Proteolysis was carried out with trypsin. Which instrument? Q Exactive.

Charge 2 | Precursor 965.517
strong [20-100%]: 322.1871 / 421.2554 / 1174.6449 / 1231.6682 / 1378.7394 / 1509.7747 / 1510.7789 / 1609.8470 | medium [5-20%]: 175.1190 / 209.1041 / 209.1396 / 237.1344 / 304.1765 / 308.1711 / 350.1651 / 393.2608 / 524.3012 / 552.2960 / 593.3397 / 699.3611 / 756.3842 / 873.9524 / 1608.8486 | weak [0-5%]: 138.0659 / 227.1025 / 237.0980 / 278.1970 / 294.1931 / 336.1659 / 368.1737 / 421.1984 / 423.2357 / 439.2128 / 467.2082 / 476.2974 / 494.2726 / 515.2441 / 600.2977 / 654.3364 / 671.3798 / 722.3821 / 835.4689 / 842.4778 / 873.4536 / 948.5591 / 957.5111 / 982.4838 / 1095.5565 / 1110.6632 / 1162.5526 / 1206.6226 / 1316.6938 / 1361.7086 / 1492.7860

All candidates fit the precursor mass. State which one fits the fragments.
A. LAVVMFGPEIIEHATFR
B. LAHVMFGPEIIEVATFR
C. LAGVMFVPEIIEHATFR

B
How many b and y ions does each candidate match? 6 for A, 20 for B and 6 for C.

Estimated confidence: 0.99
Annotated peaks:
175.1190  y1+
423.2357  y3+
494.2726  y4+
593.3397  y5+
722.3821  y6+
835.4689  y7+
948.5591  y8+
1174.6449  y10+
1231.6682  y11+
1378.7394  y12+
1509.7747  y13+
873.4536  y15++
322.1871  b3+
421.2554  b4+
552.2960  b5+
699.3611  b6+
756.3842  b7+
982.4838  b9+
1095.5565  b10+
1608.8486  b15+
1361.7086  y12-NH3+
304.1765  b3-H2O+
294.1931  a3+
393.2608  a4+
524.3012  a5+
209.1041  internal AH
209.1396  internal HV-CO
227.1025  internal PE
237.1344  internal HV
308.1711  internal AHV
368.1737  internal HVM
439.2128  internal AHVM
515.2441  internal HVMF
873.9524  y15++ M+1
1510.7789  y13+ M+1
1609.8470  b15+ M+1